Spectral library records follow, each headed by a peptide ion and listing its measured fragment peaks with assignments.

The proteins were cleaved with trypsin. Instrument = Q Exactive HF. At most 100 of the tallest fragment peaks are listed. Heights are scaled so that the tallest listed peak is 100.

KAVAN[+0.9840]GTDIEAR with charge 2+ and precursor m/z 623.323
<pre>
147.112;51
149.023;86
157.133;16
175.119;70 y_1
200.138;13 b_2
217.106;70
246.154;26 y_2
260.196;7
364.149;16
488.281;15 y_4
761.374;69 y_7
876.403;66 y_8
947.437;100 y_9
1000.499;22 b_10
1003.477;24
1046.507;89 y_10
1117.545;97 y_11
</pre>
Confidence in the match: 0.99